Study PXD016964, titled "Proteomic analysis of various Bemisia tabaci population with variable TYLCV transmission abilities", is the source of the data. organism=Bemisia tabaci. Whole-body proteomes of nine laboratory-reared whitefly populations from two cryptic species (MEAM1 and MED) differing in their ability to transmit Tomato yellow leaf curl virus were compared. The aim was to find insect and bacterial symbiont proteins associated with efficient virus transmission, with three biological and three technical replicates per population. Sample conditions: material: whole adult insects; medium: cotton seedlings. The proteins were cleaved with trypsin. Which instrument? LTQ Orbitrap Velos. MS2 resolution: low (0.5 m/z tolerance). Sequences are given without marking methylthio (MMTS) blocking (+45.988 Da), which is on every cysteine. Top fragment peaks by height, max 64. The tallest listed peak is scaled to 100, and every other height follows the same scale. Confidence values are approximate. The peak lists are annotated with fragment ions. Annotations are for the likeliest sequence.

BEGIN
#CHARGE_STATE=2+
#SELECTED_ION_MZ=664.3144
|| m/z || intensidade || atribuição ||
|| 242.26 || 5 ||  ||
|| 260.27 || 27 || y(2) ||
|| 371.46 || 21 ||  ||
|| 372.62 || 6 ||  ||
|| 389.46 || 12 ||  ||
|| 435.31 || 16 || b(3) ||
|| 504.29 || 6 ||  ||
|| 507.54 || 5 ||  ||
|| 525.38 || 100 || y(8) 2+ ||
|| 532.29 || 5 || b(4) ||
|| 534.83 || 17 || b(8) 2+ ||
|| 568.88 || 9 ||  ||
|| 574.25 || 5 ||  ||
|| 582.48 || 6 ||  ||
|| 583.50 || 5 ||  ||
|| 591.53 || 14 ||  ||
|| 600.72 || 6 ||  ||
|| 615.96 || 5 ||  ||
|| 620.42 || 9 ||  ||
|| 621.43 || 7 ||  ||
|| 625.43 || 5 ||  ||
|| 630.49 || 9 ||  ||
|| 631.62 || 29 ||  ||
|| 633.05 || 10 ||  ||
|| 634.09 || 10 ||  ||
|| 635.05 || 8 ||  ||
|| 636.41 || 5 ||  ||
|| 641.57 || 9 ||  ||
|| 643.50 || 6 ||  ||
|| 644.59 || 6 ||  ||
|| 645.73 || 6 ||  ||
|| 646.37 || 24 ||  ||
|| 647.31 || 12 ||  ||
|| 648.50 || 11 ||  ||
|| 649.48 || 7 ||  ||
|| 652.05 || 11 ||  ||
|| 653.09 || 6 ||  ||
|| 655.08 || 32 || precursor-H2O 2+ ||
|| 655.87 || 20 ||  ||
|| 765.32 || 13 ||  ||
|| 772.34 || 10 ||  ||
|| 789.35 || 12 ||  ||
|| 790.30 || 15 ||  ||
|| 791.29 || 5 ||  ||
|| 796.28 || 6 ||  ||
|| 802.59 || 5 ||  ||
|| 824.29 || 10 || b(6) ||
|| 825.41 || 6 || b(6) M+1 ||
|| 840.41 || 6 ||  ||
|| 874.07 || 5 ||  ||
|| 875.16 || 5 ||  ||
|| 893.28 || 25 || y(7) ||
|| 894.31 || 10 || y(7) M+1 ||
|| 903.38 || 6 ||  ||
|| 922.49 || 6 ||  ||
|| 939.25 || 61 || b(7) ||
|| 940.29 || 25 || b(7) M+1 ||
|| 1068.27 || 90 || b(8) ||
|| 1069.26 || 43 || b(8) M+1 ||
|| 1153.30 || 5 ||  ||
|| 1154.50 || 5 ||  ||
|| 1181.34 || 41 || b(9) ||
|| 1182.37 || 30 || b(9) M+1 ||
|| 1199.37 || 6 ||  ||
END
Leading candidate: YDRPEYDELK (confidence 99%)
Modified residues: none; Chemical formula: C59H86N14O21; Intensity explained: 56%; Cleavages seen: 7 of 9; Taxon: Bemisia tabaci